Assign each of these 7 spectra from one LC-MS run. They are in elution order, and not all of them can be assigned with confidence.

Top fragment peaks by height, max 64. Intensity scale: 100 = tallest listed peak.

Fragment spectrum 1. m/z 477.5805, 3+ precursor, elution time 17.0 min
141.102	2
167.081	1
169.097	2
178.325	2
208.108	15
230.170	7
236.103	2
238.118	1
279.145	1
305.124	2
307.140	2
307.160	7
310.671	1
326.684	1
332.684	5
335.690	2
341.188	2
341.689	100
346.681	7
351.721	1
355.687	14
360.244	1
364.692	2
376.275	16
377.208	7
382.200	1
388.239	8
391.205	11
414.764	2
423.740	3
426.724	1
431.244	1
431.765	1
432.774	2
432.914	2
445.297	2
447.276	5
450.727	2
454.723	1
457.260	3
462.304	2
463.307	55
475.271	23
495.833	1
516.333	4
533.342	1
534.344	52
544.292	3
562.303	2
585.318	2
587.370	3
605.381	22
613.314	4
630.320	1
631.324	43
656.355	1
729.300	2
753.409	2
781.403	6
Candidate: [TMT6plex]-GTSSS[Phospho]PAASK[TMT6plex]
Confidence: 98%
Interpreted peaks: 376.275 -> y1 +K[TMT6plex], 463.307 -> y2 +S, 534.344 -> y3 +A, 605.381 -> y4 +A, 351.721 -> y5^2 +P, 388.239 -> b2 +[TMT6plex]-GT, 475.271 -> b3 +S, 562.303 -> b4 +S, 729.300 -> b5 +S[Phospho], 445.297 -> y2-H2O, 516.333 -> y3-H2O, 587.370 -> y4-H2O, 457.260 -> b3-H2O, 544.292 -> b4-H2O, 631.324 -> b5-H3PO4, 360.244 -> a2, 447.276 -> a3, 141.102 -> int PA-CO, 169.097 -> int PA, 230.170 -> cleaved tag

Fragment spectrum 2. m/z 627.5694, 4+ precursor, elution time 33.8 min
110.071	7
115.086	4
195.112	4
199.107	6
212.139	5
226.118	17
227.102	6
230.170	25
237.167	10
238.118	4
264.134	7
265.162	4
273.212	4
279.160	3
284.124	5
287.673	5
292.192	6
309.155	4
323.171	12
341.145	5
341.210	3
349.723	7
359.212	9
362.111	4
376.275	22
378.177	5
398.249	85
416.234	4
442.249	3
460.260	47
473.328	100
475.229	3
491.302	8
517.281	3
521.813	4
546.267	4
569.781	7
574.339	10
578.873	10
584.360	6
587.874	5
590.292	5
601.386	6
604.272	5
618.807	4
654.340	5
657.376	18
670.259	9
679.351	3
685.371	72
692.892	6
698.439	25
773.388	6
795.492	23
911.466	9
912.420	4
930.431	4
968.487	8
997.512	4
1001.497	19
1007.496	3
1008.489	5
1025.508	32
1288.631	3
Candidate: [TMT6plex]-ETPQPEGGPPS[Phospho]PAGTPPQPK[TMT6plex]
Confidence: 80%
Also possible: [TMT6plex]-ETPQPEGGPPSPAGT[Phospho]PPQPK[TMT6plex], probability 20%
The peaks do not settle the modification site.
Interpreted peaks for the first candidate: 376.275 -> y1 +K[TMT6plex], 473.328 -> y2 +P, 237.167 -> y2^2, 601.386 -> y3 +Q, 698.439 -> y4 +P, 349.723 -> y4^2, 795.492 -> y5 +P, 398.249 -> y5^2, 359.212 -> b1 +[TMT6plex]-E, 460.260 -> b2 +T, 685.371 -> b4 +PQ, 911.466 -> b6 +PE, 968.487 -> b7 +G, 1025.508 -> b8 +G, 584.360 -> y3-NH3, 341.210 -> y4-NH3^2, 692.892 -> y12-H3PO4^2, 442.249 -> b2-H2O, 1007.496 -> b8-H2O, 1008.489 -> b8-NH3, 657.376 -> a4, 997.512 -> a8, 195.112 -> int PP, 199.107 -> int TP, 226.118 -> int PQ, 227.102 -> int PE, 284.124 -> int PEG, 309.155 -> int GGPP, 323.171 -> int PQP, 341.145 -> int PEGG, 362.111 -> int PPS[Phospho], 230.170 -> cleaved tag

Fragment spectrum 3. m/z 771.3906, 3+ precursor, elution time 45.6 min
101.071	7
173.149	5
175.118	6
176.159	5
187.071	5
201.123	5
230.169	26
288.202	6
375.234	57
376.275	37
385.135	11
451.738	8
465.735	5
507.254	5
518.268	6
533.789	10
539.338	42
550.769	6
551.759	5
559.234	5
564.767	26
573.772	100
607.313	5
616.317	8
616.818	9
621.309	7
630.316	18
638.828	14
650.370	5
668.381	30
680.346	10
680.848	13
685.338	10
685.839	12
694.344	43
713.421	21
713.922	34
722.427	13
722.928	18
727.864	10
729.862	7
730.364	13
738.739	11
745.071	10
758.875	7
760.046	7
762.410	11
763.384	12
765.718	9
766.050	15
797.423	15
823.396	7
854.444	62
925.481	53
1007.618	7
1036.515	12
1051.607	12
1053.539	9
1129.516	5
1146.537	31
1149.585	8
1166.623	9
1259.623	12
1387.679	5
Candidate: [TMT6plex]-TRY[Phospho]TVTDLQAGEEYK[TMT6plex]
Confidence: 99%
Interpreted peaks: 376.275 -> y1 +K[TMT6plex], 539.338 -> y2 +Y, 668.381 -> y3 +E, 797.423 -> y4 +E, 854.444 -> y5 +G, 925.481 -> y6 +A, 1053.539 -> y7 +Q, 1166.623 -> y8 +L, 465.735 -> b5^2, 1146.537 -> b7 +TD, 573.772 -> b7^2, 1259.623 -> b8 +L, 630.316 -> b8^2, 1387.679 -> b9 +Q, 694.344 -> b9^2, 729.862 -> b10^2 +A, 650.370 -> y3-H2O, 1036.515 -> y7-NH3, 518.268 -> y7-H2O^2, 507.254 -> b6-H2O^2, 1129.516 -> b7-NH3, 564.767 -> b7-H2O^2, 621.309 -> b8-H2O^2, 685.338 -> b9-H2O^2, 765.718 -> p-NH3^3, 187.071 -> int GE, 201.123 -> int TV, 101.071 -> imm. Q, 230.169 -> cleaved tag, 685.839 -> b9-H2O^2 iso1, 730.364 -> b10^2 iso1, 766.050 -> p-NH3^3 iso1

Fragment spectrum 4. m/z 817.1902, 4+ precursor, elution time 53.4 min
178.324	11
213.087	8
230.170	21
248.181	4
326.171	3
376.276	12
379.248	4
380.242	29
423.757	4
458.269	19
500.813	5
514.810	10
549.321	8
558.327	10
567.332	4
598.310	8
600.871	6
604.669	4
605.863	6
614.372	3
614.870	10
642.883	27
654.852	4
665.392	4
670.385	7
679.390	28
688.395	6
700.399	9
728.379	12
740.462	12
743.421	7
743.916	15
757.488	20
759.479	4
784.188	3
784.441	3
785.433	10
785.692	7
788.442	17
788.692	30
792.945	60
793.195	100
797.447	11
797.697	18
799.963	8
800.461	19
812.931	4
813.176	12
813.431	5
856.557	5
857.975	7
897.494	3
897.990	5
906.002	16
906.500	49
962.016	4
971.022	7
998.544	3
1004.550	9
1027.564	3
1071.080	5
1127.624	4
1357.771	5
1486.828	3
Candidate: [TMT6plex]-GK[TMT6plex]DSS[Phospho]ISLEPDLSNGGSNIVPQRK[TMT6plex]
Confidence: 85%
Also possible: [TMT6plex]-GK[TMT6plex]DS[Phospho]SISLEPDLSNGGSNIVPQRK[TMT6plex], probability 10%
The peaks do not settle the modification site.
Interpreted peaks for the first candidate: 376.276 -> y1 +K[TMT6plex], 757.488 -> y4 +PQR, 379.248 -> y4^2, 856.557 -> y5 +V, 614.372 -> y9^2, 642.883 -> y10^2 +G, 743.421 -> y12^2 +SN, 799.963 -> y13^2 +L, 906.002 -> y15^2 +PD, 759.479 -> b3 +[TMT6plex]-GK[TMT6plex]D, 380.242 -> b3^2, 423.757 -> b4^2 +S, 728.379 -> b9^2, 740.462 -> y4-NH3, 605.863 -> y9-NH3^2, 897.494 -> y15-NH3^2, 962.016 -> y16-NH3^2, 458.269 -> b5-H3PO4^2, 514.810 -> b6-H3PO4^2, 558.327 -> b7-H3PO4^2, 598.310 -> b7-H2O^2, 614.870 -> b8-H3PO4^2, 654.852 -> b8-H2O^2, 1357.771 -> b9-H3PO4, 679.390 -> b9-H3PO4^2, 785.433 -> b11-H3PO4^2, 971.022 -> b15-H3PO4^2, 812.931 -> p-NH3^4, 326.171 -> int PDL, 230.170 -> cleaved tag, 813.176 -> p-NH3^4 iso1, 813.431 -> p-NH3^4 iso2, 897.990 -> y15-NH3^2 iso1

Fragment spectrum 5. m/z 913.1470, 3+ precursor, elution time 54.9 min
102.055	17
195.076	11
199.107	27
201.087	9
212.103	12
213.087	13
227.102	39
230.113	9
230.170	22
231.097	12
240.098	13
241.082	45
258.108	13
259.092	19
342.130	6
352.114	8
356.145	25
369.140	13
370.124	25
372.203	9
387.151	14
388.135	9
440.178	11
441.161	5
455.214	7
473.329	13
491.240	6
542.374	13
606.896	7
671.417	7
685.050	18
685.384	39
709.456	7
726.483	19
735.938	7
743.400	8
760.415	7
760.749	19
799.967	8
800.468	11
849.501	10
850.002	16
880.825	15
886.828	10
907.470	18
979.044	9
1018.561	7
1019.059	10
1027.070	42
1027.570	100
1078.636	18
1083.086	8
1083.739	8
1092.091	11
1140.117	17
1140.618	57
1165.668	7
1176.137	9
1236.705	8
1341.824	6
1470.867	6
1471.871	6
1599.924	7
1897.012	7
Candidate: [TMT6plex]-GSGRSS[Phospho]PAPNPALASPGPAQLQLVR
Confidence: 40%
Also possible: [TMT6plex]-GSGRS[Phospho]SPAPNPALASPGPAQLQLVR, probability 10%; [TMT6plex]-GS[Phospho]GRSSPAPNPALASPGPAQLQLVR, probability 5%; another sequence or form, probability 45%
The peaks do not settle the modification site.
Interpreted peaks for the first candidate: 1078.636 -> y10, 1165.668 -> y11 +S, 1236.705 -> y12 +A, 1027.070 -> y21-H3PO4^2, 743.400 -> b6-H3PO4, 372.203 -> b6-H3PO4^2, 907.470 -> p-NH3^3, 230.170 -> cleaved tag, 1027.570 -> y21-H3PO4^2 iso1

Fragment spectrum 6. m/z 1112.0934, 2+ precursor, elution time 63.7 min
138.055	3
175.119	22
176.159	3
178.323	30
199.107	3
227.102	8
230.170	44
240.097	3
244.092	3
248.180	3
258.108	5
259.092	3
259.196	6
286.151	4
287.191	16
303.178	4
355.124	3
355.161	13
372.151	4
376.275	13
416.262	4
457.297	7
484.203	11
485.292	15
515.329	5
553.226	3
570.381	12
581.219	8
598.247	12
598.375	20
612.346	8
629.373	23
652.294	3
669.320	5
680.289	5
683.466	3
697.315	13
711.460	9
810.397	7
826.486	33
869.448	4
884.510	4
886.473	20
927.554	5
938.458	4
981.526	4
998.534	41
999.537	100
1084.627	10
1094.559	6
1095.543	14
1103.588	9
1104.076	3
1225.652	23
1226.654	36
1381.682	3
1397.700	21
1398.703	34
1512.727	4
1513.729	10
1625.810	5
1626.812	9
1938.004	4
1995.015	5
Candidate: [TMT6plex]-GPTLLDGDLPEQENVLQR
Confidence: 99%
Interpreted peaks: 175.119 -> y1 +R, 303.178 -> y2 +Q, 416.262 -> y3 +L, 515.329 -> y4 +V, 629.373 -> y5 +N, 886.473 -> y7 +QE, 1225.652 -> y10 +LPE, 1397.700 -> y12 +GD, 1512.727 -> y13 +D, 1625.810 -> y14 +L, 287.191 -> b1 +[TMT6plex]-G, 485.292 -> b3 +PT, 598.375 -> b4 +L, 711.460 -> b5 +L, 826.486 -> b6 +D, 998.534 -> b8 +GD, 286.151 -> y2-NH3, 612.346 -> y5-NH3, 869.448 -> y7-NH3, 1094.559 -> y9-H2O, 1095.543 -> y9-NH3, 259.196 -> a1, 457.297 -> a3, 570.381 -> a4, 683.466 -> a5, 1103.588 -> p-NH3^2, 199.107 -> int PT, 227.102 -> int PE, 240.097 -> int EQ-H2O, 244.092 -> int EN, 258.108 -> int EQ, 355.161 -> int PEQ, 372.151 -> int QEN, 484.203 -> int PEQE, 598.247 -> int PEQEN, 697.315 -> int PEQENV, 230.170 -> cleaved tag, 1398.703 -> y12 iso1

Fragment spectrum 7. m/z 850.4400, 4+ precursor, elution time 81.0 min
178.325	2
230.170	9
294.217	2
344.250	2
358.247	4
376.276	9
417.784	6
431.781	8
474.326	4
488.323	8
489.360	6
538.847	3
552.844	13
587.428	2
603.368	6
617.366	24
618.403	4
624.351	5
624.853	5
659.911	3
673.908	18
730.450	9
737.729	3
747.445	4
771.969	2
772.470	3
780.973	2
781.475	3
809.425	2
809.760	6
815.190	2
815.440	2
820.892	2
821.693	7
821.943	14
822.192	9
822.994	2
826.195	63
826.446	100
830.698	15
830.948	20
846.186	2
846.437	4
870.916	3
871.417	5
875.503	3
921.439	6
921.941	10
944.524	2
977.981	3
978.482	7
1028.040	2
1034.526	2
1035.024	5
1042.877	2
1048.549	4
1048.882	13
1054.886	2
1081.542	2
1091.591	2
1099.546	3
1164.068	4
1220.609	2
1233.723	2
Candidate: [TMT6plex]-K[TMT6plex]QFLEELLTTQC[Methylthio]DRFS[Phospho]QEEIK[TMT6plex]
Confidence: 98%
Interpreted peaks: 376.276 -> y1 +K[TMT6plex], 489.360 -> y2 +I, 618.403 -> y3 +E, 747.445 -> y4 +E, 875.503 -> y5 +Q, 587.428 -> b1 +[TMT6plex]-K[TMT6plex], 294.217 -> b1^2, 358.247 -> b2^2 +Q, 431.781 -> b3^2 +F, 488.323 -> b4^2 +L, 552.844 -> b5^2 +E, 1233.723 -> b6 +E, 617.366 -> b6^2, 673.908 -> b7^2 +L, 730.450 -> b8^2 +L, 780.973 -> b9^2 +T, 944.524 -> y6-H3PO4, 1091.591 -> y7-H3PO4, 624.351 -> y8-H3PO4^2, 870.916 -> y12-H3PO4^2, 921.439 -> y13-H3PO4^2, 977.981 -> y14-H3PO4^2, 1034.526 -> y15-H3PO4^2, 771.969 -> b9-H2O^2, 846.186 -> p-NH3^4, 230.170 -> cleaved tag, 624.853 -> y8-H3PO4^2 iso1, 772.470 -> b9-H2O^2 iso1, 781.475 -> b9^2 iso1, 846.437 -> p-NH3^4 iso1, 871.417 -> y12-H3PO4^2 iso1, 921.941 -> y13-H3PO4^2 iso1, 978.482 -> y14-H3PO4^2 iso1

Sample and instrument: Source species: Mus musculus. Recorded for this sample: strain: C57BL/6J; material: quadriceps muscle; extract: TiO2 phosphopeptide enrichment (acetyl-lysine flow-through); sex: female; mixed groups: young, aged, aged + Corylin, pooled reference. The sample was digested using trypsin. Tandem mass spectra were obtained on Orbitrap Fusion Lumos.